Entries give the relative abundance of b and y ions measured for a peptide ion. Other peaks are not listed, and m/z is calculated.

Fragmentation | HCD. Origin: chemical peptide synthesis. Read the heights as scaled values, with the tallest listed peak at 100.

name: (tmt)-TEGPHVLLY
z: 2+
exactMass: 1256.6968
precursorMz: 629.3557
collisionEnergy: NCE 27
data:
  - [295.165, 3, "y2"]
  - [376.200, 52, "b5(2+)"]
  - [408.249, 1, "y3"]
  - [425.735, 81, "b6(2+)"]
  - [460.260, 2, "b2"]
  - [482.277, 100, "b7(2+)"]
  - [517.282, 2, "b3"]
  - [538.819, 47, "b8(2+)"]
  - [614.335, 2, "b4"]
  - [751.394, 10, "b5"]
  - [850.462, 7, "b6"]
  - [963.546, 2, "b7"]

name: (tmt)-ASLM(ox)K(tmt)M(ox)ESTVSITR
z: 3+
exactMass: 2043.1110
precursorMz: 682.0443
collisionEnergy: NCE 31
data:
  - [175.119, 100, "y1"]
  - [301.207, 50, "b1"]
  - [641.351, 25, "b7(2+)"]
  - [676.399, 75, "y6"]
  - [763.431, 50, "y7"]
  - [828.947, 25, "y12(2+)"]

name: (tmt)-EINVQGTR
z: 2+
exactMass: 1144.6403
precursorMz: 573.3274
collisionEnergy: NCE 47
data:
  - [175.119, 61, "y1"]
  - [276.167, 5, "y2"]
  - [333.188, 12, "y3"]
  - [359.213, 70, "b1"]
  - [461.247, 8, "y4"]
  - [472.297, 39, "b2"]
  - [560.315, 8, "y5"]
  - [586.340, 100, "b3"]
  - [674.358, 9, "y6"]
  - [685.408, 15, "b4"]
  - [787.442, 15, "y7"]
  - [813.467, 6, "b5"]
  - [870.488, 2, "b6"]

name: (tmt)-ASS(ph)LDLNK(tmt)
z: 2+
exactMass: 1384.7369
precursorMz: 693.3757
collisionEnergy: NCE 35
data:
  - [301.207, 46, "b1"]
  - [376.276, 100, "y1"]
  - [388.239, 28, "b2"]
  - [490.319, 19, "y2"]
  - [603.403, 67, "y3"]
  - [718.430, 22, "y4"]
  - [783.349, 11, "b5"]
  - [831.514, 24, "y5"]

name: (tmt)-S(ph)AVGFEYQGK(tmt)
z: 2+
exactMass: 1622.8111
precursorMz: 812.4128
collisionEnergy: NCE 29
data:
  - [376.276, 38, "y1"]
  - [397.169, 77, "b1"]
  - [433.297, 100, "y2"]
  - [468.206, 15, "b2"]
  - [561.356, 53, "y3"]
  - [567.274, 58, "b3"]
  - [578.814, 2, "y8(2+)"]
  - [624.296, 17, "b4"]
  - [724.419, 73, "y4"]
  - [771.364, 15, "b5"]
  - [853.462, 39, "y5"]
  - [900.407, 15, "b6"]
  - [1000.530, 22, "y6"]
  - [1057.552, 85, "y7"]
  - [1063.470, 6, "b7"]
  - [1156.620, 25, "y8"]
  - [1191.528, 5, "b8"]
  - [1227.657, 34, "y9"]

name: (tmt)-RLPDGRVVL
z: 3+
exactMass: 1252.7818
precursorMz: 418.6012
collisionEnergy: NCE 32
data:
  - [132.102, 29, "y1"]
  - [193.639, 28, "b1(2+)"]
  - [231.170, 7, "y2"]
  - [250.181, 9, "b2(2+)"]
  - [356.221, 100, "b4(2+)"]
  - [378.224, 11, "y7(2+)"]
  - [384.732, 4, "b5(2+)"]
  - [386.271, 6, "b1"]
  - [462.782, 5, "b6(2+)"]
  - [512.317, 3, "b7(2+)"]
  - [543.361, 75, "y5"]
  - [658.388, 25, "y6"]
  - [755.441, 23, "y7"]
  - [868.525, 3, "y8"]

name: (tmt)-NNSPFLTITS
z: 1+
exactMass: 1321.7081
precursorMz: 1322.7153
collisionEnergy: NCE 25
data:
  - [344.213, 12, "b1"]
  - [458.256, 19, "b2"]
  - [545.288, 78, "b3"]
  - [642.341, 2, "b4"]
  - [778.435, 14, "y7"]
  - [789.409, 40, "b5"]
  - [865.467, 2, "y8"]
  - [902.493, 100, "b6"]
  - [979.509, 2, "y9"]
  - [1003.541, 94, "b7"]
  - [1116.625, 100, "b8"]
  - [1217.673, 69, "b9"]

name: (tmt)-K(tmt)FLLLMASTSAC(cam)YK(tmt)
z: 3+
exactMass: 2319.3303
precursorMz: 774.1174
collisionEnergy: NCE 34
data:
  - [367.752, 9, "b2(2+)"]
  - [376.276, 41, "y1"]
  - [424.294, 32, "b3(2+)"]
  - [480.836, 68, "b4(2+)"]
  - [537.378, 100, "b5(2+)"]
  - [539.339, 32, "y2"]
  - [602.898, 73, "b6(2+)"]
  - [638.417, 64, "b7(2+)"]
  - [681.933, 36, "b8(2+)"]
  - [699.370, 41, "y3"]
  - [732.457, 9, "b9(2+)"]
  - [770.407, 32, "y4"]
  - [775.973, 9, "b10(2+)"]
  - [811.491, 5, "b11(2+)"]
  - [857.439, 32, "y5"]
  - [958.487, 18, "y6"]
  - [960.665, 9, "b4"]
  - [1045.519, 23, "y7"]
  - [1073.749, 5, "b5"]
  - [1116.556, 14, "y8"]
  - [1247.596, 9, "y9"]

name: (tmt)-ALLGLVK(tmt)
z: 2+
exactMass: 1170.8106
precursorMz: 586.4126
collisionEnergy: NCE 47
data:
  - [301.207, 100, "b1"]
  - [376.276, 60, "y1"]
  - [414.291, 61, "b2"]
  - [475.344, 24, "y2"]
  - [527.375, 19, "b3"]
  - [584.397, 36, "b4"]
  - [588.428, 7, "y3"]
  - [645.450, 22, "y4"]
  - [697.481, 19, "b5"]
  - [758.534, 9, "y5"]
  - [871.618, 7, "y6"]

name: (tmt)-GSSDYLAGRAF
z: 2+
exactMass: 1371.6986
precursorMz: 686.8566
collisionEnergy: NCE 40
data:
  - [166.086, 12, "y1"]
  - [237.123, 9, "y2"]
  - [287.192, 11, "b1"]
  - [374.224, 9, "b2"]
  - [393.224, 4, "y3"]
  - [450.246, 4, "y4"]
  - [461.256, 3, "b3"]
  - [521.283, 7, "y5"]
  - [568.799, 15, "b9(2+)"]
  - [576.283, 100, "b4"]
  - [739.346, 57, "b5"]
  - [797.430, 40, "y7"]
  - [852.430, 25, "b6"]
  - [912.457, 3, "y8"]
  - [923.467, 9, "b7"]
  - [980.489, 5, "b8"]
  - [999.489, 5, "y9"]
  - [1086.521, 3, "y10"]